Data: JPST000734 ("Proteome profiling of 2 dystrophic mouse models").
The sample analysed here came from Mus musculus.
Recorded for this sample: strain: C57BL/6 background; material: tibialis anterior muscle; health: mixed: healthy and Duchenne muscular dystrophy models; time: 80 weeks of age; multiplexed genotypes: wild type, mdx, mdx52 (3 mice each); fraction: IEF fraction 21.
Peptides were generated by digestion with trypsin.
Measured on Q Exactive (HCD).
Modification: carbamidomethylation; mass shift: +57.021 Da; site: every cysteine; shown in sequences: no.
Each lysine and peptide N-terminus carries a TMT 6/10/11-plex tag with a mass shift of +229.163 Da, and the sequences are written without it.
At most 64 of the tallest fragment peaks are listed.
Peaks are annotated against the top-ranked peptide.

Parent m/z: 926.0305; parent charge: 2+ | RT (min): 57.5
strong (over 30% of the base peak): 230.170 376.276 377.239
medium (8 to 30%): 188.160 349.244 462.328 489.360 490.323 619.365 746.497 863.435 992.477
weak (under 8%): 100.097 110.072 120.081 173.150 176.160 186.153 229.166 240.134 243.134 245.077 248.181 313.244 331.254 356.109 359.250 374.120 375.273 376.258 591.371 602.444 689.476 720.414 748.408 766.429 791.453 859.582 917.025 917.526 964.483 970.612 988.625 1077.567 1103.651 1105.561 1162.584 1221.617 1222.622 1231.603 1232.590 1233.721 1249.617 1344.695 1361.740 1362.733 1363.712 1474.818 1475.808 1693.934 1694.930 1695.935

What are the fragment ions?
376.276 y1; 489.360 y2; 602.444 y3; 689.476 y4; 746.497 y5; 859.582 y6; 988.625 y7; 1103.651 y8; 1361.740 y10; 1474.818 y11; 377.239 b1; 490.323 b2; 619.365 b3; 748.408 b4; 863.435 b5; 992.477 b6; 1105.561 b7; 1162.584 b8; 1249.617 b9; 359.250 y1-NH3; 970.612 y7-H2O; 1231.603 b9-H2O; 1344.695 b10-H2O; 349.244 a1; 462.328 a2; 591.371 a3; 720.414 a4; 964.483 a6; 1077.567 a7; 1221.617 a9; 917.025 prec-H2O++; 243.134 internal IE; 245.077 internal ED; 356.109 internal EED-H2O; 374.120 internal EED; 120.081 imm(F); 230.170 intact tag; 1222.622 a9 isotope; 1362.733 y10 isotope

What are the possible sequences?
FIEEDELGSILK
Reliability: 99%